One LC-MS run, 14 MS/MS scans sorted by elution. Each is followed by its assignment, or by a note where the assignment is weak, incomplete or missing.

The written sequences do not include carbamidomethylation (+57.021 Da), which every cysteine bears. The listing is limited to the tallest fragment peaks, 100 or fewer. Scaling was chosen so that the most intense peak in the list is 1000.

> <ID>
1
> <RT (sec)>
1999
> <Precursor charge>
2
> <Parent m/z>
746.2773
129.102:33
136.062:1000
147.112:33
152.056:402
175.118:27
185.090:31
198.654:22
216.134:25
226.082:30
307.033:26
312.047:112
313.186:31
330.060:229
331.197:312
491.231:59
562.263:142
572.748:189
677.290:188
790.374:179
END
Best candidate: TGS[+79.9663]CSELDACPSK
Chance of being right: 50%
Could also be: TGSCS[+79.9663]ELDACPSK [35%]; T[+79.9663]GSCSELDACPSK [10%]
Localization is not certain.
Matched peaks (best match):
* 129.102 = y1-H2O
* 147.112 = y1
* 216.134 = y2-H2O
* 313.186 = y3-H2O
* 331.197 = y3
* 491.231 = y4
* 562.263 = y5
* 677.290 = y6
* 790.374 = y7

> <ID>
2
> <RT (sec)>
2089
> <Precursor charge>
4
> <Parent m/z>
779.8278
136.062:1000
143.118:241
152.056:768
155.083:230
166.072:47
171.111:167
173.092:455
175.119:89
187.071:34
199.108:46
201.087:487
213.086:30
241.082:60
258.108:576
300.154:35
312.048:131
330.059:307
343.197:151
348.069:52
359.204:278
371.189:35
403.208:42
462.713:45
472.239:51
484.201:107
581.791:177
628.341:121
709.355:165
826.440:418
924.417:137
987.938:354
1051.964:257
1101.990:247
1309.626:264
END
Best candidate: AEGLEEADTGASGCHSHPEEQPTSIS[+79.9663]PSR
Chance of being right: 70%
Could also be: AEGLEEADTGASGCHSHPEEQPTS[+79.9663]ISPSR [20%]
Localization is not certain.
Matched peaks (best match):
* 143.118 = int GL-CO
* 171.111 = int GL
* 173.092 = a2
* 175.119 = y1
* 187.071 = int EG
* 199.108 = int PT
* 201.087 = b2
* 258.108 = b3
* 300.154 = int EGL
* 343.197 = a4
* 359.204 = y3
* 371.189 = b4
* 462.713 = y8++
* 484.201 = int PEEQ
* 628.341 = y6-H3PO4
* 826.440 = y8-H3PO4
* 924.417 = y8
* 987.938 = y18-H3PO4++
* 1051.964 = y20-H3PO4++
* 1309.626 = y12-H3PO4

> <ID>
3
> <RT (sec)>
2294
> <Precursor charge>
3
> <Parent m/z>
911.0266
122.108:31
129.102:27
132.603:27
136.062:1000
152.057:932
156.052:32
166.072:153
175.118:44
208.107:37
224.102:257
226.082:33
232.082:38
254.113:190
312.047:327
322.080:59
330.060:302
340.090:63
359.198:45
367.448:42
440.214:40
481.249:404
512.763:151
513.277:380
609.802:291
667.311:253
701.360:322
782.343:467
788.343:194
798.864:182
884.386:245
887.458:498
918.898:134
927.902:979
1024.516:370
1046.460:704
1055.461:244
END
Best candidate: ATS[+79.9663]PSSS[+79.9663]VSGDFDDGHHSVSTPGPSR
Chance of being right: 35%
Could also be: ATS[+79.9663]PSS[+79.9663]SVSGDFDDGHHSVSTPGPSR [25%]; ATS[+79.9663]PSSSVS[+79.9663]GDFDDGHHSVSTPGPSR [10%]; AT[+79.9663]SPSSS[+79.9663]VSGDFDDGHHSVSTPGPSR [5%]
Localization is not certain.
Matched peaks (best match):
* 175.118 = y1
* 322.080 = b3-H2O
* 340.090 = b3
* 512.763 = y10++
* 513.277 = y5
* 609.802 = y12++
* 667.311 = y13++
* 701.360 = y7
* 884.386 = y17++
* 887.458 = y9
* 918.898 = y18-H2O++
* 927.902 = y18++
* 1024.516 = y10
* 1055.461 = y21-H3PO4++

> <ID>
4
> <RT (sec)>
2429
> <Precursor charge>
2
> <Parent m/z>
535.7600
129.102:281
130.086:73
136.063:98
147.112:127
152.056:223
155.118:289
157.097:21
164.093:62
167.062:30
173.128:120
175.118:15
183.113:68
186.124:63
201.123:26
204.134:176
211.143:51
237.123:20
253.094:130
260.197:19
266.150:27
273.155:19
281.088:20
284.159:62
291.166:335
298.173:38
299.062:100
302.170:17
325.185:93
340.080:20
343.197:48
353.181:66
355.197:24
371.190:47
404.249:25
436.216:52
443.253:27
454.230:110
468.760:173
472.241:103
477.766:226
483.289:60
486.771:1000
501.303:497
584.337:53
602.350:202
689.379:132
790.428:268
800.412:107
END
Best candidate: S[+79.9663]ITSTPLSGK
Chance of being right: 98%
Could also be: none in contention
Elemental formula: C42H76N11O19P
Error: -0.2 ppm
Bond coverage: 8 of 9
Matched peaks:
* 129.102 = y1-H2O
* 130.086 = y1-NH3
* 147.112 = y1
* 173.128 = int LS-CO
* 183.113 = b2-H3PO4
* 186.124 = y2-H2O
* 201.123 = int LS
* 204.134 = y2
* 211.143 = int PL
* 253.094 = a2
* 273.155 = y3-H2O
* 281.088 = b2
* 284.159 = b3-H3PO4
* 291.166 = y3
* 298.173 = int PLS
* 302.170 = int ITS
* 355.197 = int PLSG
* 371.190 = b4-H3PO4
* 404.249 = y4
* 443.253 = y9-H2O++
* 472.241 = b5-H3PO4
* 483.289 = y5-H2O
* 486.771 = p-H3PO4++
* 501.303 = y5
* 584.337 = y6-H2O
* 602.350 = y6
* 689.379 = y7
* 790.428 = y8

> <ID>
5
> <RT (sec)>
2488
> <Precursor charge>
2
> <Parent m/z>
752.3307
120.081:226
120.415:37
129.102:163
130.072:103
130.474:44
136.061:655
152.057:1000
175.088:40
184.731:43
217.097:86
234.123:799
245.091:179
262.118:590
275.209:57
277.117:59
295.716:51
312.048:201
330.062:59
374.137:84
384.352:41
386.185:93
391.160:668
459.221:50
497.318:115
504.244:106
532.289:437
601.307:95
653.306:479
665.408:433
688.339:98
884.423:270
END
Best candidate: NFELVDSS[+79.9663]PCKK
Chance of being right: 85%
Could also be: NFELVDS[+79.9663]SPCKK [10%]
Localization is not certain.
Elemental formula: C61H99N16O24PS
Error: -0.5 ppm
Bond coverage: 5 of 11
Matched peaks (best match):
* 120.081 = Imm-F
* 129.102 = y1-H2O
* 234.123 = a2
* 245.091 = b2-NH3
* 262.118 = b2
* 275.209 = y2
* 277.117 = int FE
* 374.137 = b3-NH3
* 386.185 = int PCK
* 391.160 = b3
* 504.244 = b4
* 532.289 = y4
* 601.307 = y5-H3PO4
* 688.339 = y6-H3PO4

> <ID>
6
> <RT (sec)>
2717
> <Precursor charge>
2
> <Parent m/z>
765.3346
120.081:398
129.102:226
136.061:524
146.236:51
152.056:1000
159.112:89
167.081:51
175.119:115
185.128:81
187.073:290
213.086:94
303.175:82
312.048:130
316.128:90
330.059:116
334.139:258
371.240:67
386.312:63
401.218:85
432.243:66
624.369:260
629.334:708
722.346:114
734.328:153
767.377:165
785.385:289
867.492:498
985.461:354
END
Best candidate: EGFLAES[+79.9663]SPQTQR
Chance of being right: 50%
Could also be: EGFLAESS[+79.9663]PQTQR [45%]
Localization is not certain.
Matched peaks (best match):
* 120.081 = Imm-F
* 175.119 = y1
* 185.128 = int LA
* 187.073 = b2
* 303.175 = y2
* 316.128 = b3-H2O
* 334.139 = b3
* 629.334 = y5
* 785.385 = y7-H3PO4
* 985.461 = y9-H3PO4

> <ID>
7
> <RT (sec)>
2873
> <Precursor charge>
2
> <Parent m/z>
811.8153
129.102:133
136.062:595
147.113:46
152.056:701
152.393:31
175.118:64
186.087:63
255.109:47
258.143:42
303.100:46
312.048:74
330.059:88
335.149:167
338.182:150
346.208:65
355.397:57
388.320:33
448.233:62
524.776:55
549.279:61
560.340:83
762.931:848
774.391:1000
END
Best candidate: GQS[+79.9663]TDS[+79.9663]LPQTICR
Chance of being right: 50%
Could also be: GQS[+79.9663]T[+79.9663]DSLPQTICR [30%]; GQST[+79.9663]DS[+79.9663]LPQTICR [20%]
Localization is not certain.
Matched peaks (best match):
* 175.118 = y1
* 186.087 = b2
* 255.109 = b3-H3PO4
* 335.149 = y2
* 448.233 = y3
* 549.279 = y4
* 774.391 = y6

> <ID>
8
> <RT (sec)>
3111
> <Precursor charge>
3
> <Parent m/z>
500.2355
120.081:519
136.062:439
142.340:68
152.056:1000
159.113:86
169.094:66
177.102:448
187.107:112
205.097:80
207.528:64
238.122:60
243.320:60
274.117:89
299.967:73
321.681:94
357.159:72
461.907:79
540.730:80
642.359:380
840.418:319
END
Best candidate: GFSVVADT[+79.9663]PELQR
Chance of being right: 75%
Could also be: GFS[+79.9663]VVADTPELQR [15%]
Localization is not certain.
Matched peaks (best match):
* 120.081 = Imm-F
* 159.113 = int SV-CO
* 177.102 = a2
* 187.107 = int SV
* 205.097 = b2
* 274.117 = b3-H2O
* 321.681 = y5++
* 642.359 = y5
* 840.418 = y7-H3PO4

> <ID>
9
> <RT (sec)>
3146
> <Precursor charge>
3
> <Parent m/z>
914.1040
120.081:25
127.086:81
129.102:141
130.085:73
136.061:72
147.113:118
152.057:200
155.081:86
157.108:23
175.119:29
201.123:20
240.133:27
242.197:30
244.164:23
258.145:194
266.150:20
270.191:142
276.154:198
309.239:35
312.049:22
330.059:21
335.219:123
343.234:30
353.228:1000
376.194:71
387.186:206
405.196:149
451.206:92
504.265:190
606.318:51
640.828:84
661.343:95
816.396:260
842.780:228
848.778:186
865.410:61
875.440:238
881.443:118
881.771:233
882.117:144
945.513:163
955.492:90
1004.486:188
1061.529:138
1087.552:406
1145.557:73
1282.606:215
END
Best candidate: RIT[+79.9663]PLSLQTQGSS[+79.9663]HETLNIVEEK
Chance of being right: 55%
Could also be: RIT[+79.9663]PLSLQTQGS[+79.9663]SHETLNIVEEK [15%]; RIT[+79.9663]PLS[+79.9663]LQTQGSSHETLNIVEEK [10%]; RIT[+79.9663]PLSLQT[+79.9663]QGSSHETLNIVEEK [5%]
Localization is not certain.
Matched peaks (best match):
* 127.086 = b2-NH3++
* 129.102 = y1-H2O
* 130.085 = y1-NH3
* 147.113 = y1
* 201.123 = int LS
* 242.197 = a2
* 258.145 = y2-H2O
* 270.191 = b2
* 276.154 = y2
* 353.228 = b3-H3PO4
* 387.186 = y3-H2O
* 405.196 = y3
* 451.206 = b3
* 504.265 = y4
* 606.318 = y10++
* 640.828 = y11-H3PO4++
* 661.343 = b5
* 881.443 = p-H3PO4+++
* 881.771 = p-H3PO4+++ 13C
* 945.513 = y8
* 1145.557 = y20++

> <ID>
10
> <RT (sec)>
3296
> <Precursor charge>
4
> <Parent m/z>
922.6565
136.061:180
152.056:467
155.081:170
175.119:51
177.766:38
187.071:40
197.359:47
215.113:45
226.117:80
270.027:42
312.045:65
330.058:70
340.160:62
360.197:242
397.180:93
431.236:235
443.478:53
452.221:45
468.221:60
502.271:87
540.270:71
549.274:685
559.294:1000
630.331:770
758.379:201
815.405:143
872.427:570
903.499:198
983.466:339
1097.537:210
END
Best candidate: ES[+79.9663]PRPLQLPGAEGPAIS[+79.9663]DGEEGGGEPGAGGGAAGAAGAGR
Chance of being right: 90%
Could also be: none in contention
Elemental formula: C145H233N47O62P2
Error: -0.8 ppm
Bond coverage: 10 of 39
Matched peaks:
* 155.081 = int PG
* 175.119 = y1
* 187.071 = int EG
* 215.113 = y2-NH3
* 226.117 = int PGA
* 340.160 = int PGAGG
* 360.197 = y4
* 397.180 = int PGAGGG
* 431.236 = y5
* 452.221 = b4-H3PO4
* 502.271 = y6
* 549.274 = y15++
* 559.294 = y7
* 630.331 = y8
* 758.379 = y10
* 815.405 = y11
* 872.427 = y12
* 903.499 = b8-H3PO4
* 983.466 = b8-H2O
* 1097.537 = y15

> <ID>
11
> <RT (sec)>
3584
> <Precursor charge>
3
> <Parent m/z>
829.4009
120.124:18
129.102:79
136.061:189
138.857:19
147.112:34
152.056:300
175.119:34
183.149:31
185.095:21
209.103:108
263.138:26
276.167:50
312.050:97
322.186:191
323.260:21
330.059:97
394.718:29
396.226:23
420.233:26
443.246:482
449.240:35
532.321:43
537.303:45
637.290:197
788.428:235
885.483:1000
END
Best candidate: AHLPLGQSNSCGS[+79.9663]VLPPSLAAMAK
Chance of being right: 45%
Could also be: AHLPLGQSNS[+79.9663]CGSVLPPSLAAMAK [20%]; AHLPLGQS[+79.9663]NSCGSVLPPSLAAMAK [20%]
Localization is not certain.
Matched peaks (best match):
* 129.102 = y1-H2O
* 147.112 = y1
* 209.103 = b2
* 322.186 = b3
* 394.718 = y8++
* 396.226 = int PLGQ
* 443.246 = y9++
* 532.321 = b5
* 537.303 = int PPSLAA
* 788.428 = y8
* 885.483 = y9

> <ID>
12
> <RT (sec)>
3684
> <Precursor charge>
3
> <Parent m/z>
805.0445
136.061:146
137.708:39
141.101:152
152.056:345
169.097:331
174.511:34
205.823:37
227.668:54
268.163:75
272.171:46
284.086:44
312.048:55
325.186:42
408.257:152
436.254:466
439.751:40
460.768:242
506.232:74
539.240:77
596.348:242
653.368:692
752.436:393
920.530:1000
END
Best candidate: VS[+79.9663]PGLPS[+79.9663]PNLENGAPAVGPVQPR
Chance of being right: 90%
Could also be: none in contention
Elemental formula: C99H163N29O37P2
Error: -5.1 ppm
Bond coverage: 5 of 22
Matched peaks:
* 169.097 = b2-H3PO4
* 268.163 = int PGL
* 272.171 = y2
* 325.186 = int PNL
* 436.254 = b5-H3PO4
* 460.768 = y9++
* 596.348 = y5
* 653.368 = y6
* 752.436 = y7
* 920.530 = y9

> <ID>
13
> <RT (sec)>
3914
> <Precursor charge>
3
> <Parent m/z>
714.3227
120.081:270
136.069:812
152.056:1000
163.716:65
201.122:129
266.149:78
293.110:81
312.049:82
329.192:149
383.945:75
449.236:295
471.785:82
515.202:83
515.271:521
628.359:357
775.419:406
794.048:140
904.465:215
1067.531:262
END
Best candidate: EVPHSS[+79.9663]PPYYEFLWGPR
Chance of being right: 65%
Could also be: EVPHS[+79.9663]SPPYYEFLWGPR [15%]; EVPHSSPPY[+79.9663]YEFLWGPR [10%]
Localization is not certain.
Matched peaks (best match):
* 120.081 = Imm-F
* 201.122 = a2
* 293.110 = int YE
* 329.192 = y3
* 515.271 = y4
* 628.359 = y5
* 775.419 = y6
* 904.465 = y7
* 1067.531 = y8

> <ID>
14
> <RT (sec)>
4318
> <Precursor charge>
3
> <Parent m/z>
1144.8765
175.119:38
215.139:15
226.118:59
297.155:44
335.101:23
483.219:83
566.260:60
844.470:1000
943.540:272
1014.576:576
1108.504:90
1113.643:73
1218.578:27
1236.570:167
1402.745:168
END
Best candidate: SCSPS[+79.9663]PVSPQVQPQAADTISDSVAVPASLLGMR
Chance of being right: 40%
Could also be: SCSPSPVS[+79.9663]PQVQPQAADTISDSVAVPASLLGMR [35%]; SCS[+79.9663]PSPVSPQVQPQAADTISDSVAVPASLLGMR [10%]
Localization is not certain.
Matched peaks (best match):
* 175.119 = y1
* 215.139 = int TI
* 226.118 = int PQ
* 297.155 = int PQA
* 335.101 = b3
* 483.219 = int PQAAD
* 844.470 = y8
* 943.540 = y9
* 1014.576 = y10
* 1108.504 = b11-H3PO4
* 1113.643 = y11
* 1236.570 = b12-H3PO4
* 1402.745 = y14

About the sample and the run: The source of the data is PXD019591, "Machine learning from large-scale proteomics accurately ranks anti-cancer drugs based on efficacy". The origin of the sample is Homo sapiens. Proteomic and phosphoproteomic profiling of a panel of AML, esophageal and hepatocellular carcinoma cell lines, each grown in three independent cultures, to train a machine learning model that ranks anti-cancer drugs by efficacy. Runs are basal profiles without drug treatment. Proteolytic enzyme: trypsin. Mass spectrometer: Q Exactive Plus.